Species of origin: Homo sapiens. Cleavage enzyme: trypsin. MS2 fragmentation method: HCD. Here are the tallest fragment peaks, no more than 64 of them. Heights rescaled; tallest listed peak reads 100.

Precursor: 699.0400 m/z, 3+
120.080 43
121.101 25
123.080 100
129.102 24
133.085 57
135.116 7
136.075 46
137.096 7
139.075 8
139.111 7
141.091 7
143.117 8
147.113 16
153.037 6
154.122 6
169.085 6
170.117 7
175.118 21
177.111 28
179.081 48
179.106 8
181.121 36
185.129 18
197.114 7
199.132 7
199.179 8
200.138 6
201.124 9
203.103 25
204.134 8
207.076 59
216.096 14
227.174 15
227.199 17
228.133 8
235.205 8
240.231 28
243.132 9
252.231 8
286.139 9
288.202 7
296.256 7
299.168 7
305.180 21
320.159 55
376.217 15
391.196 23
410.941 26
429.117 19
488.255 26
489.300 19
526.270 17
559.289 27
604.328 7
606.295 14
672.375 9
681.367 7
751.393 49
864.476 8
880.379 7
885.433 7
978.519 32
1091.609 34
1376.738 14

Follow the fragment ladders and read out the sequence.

The neutral mass is 2094.098 Da for the 3+ precursor at m/z 699.0400.

Starting from water plus a proton (19.018), the y series reads from the C-terminus:
y1 147.113: +128.095 = K
y2 204.134: +57.021 = G
y3 305.180: +101.046 = T
y4 376.217: +71.037 = A
y5 489.300: +113.083 = L/I
y6 604.328: +115.028 = D
y7 751.393: +147.065 = F
y8 864.476: +113.083 = L/I
y9 978.519: +114.043 = N
y10 1091.609: +113.090 = L/I
y(n) 1376.738: +285.129 = a mass that would fit E + R, or V + W
The gap from the last y ion to the whole peptide (MH+) is 718.37, which corresponds to a gap, not read here

b series (read from the N-terminus; start 1.007, a proton):
b1 207.076: +206.069 = Y with the terminal +43.01
b2 320.159: +113.083 = L/I
b3 391.196: +71.037 = A

Across the two ladders, b 391.196 to the complement of y 1376.738: 328.18 = a gap, not read here

Putting the steps together: [+43.0058]-YLA[gap 328.18][gap 285.129]LNLFDLATGK. This is not a full sequence. Any L could be I.

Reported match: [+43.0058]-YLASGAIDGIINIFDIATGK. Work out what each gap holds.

328.18: SGAI, 328.175 by calculation
285.129: DGI, 285.132 by calculation
Calculated mass 2094.100 Da; observed 2094.098 Da.

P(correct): 99%
Interpreted peaks:
mz,ion
120.080,immonium F
129.102,y1-18
136.075,immonium Y
147.113,y1
179.081,a1
185.129,internal-LA
199.179,internal-II-28
200.138,internal-IN-28
204.134,y2
207.076,b1
216.096,internal-ASG
227.174,internal-II
228.133,internal-IN
286.139,internal-IDG
305.180,y3
320.159,b2
376.217,y4
391.196,b3
489.300,y5
604.328,y6
751.393,y7
864.476,y8
978.519,y9
1091.609,y10
1376.738,y13